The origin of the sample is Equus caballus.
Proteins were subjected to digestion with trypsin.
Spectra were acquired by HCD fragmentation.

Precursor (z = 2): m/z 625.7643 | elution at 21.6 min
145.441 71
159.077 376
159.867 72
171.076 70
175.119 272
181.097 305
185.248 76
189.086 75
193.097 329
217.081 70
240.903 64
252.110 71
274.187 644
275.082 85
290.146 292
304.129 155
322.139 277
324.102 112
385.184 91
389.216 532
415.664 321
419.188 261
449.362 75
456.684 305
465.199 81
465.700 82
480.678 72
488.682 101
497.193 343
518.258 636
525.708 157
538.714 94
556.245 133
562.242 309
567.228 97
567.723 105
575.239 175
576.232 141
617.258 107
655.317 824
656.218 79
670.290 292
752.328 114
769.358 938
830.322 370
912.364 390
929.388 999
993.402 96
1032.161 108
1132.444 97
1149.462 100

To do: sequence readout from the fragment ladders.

With a charge of 2+, the precursor at m/z 625.7643 amounts to 1249.514 Da as a neutral molecule.

From a start of water plus a proton (19.018), the y ions read from the C-terminal end:
y2 274.187: +255.169 = perhaps R + V (order unknown)
y3 389.216: +115.029 = D
y4 518.258: +129.042 = E
y5 655.317: +137.059 = H
y6 769.358: +114.041 = N
y7 929.388: +160.030 = C(+57.02)
y9 1149.462: +220.074 = perhaps G + Y (order unknown)
Difference between MH+ and the last y ion: 101.06 = T

b series read N-terminus first; origin at a proton (1.007):
b2 159.077: +158.070 = perhaps A + S, or G + T (order unknown)
b3 322.139: +163.062 = Y

b 159.077 plus y 1149.462 differs from the neutral mass plus two protons by 57.01 = G

Putting the steps together: TGYC(+57.02)NHED<255.169>. This is not a full sequence.

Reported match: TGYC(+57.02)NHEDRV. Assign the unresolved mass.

255.169 = RV (calculated 255.170)
Whole peptide: calculated 1249.515 Da, measured 1249.514.

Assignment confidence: very strong, 99%
Ions assigned: b2 159.077, internal-NH 252.110, y2 274.187, internal-C(+57.02)N 275.082, b3-H2O 304.129, b3 322.139, internal-YC(+57.02) 324.102, y6²⁺ 385.184, y3 389.216, y7-NH3²⁺ 456.684, y7²⁺ 465.199, y7²⁺ M+1 465.700, y4 518.258, b9²⁺ 567.228, y9²⁺ 575.239, precursor-NH3²⁺ 617.258, y5 655.317, y6-NH3 752.328, y6 769.358, y7-NH3 912.364, y7 929.388, y9-NH3 1132.444, y9 1149.462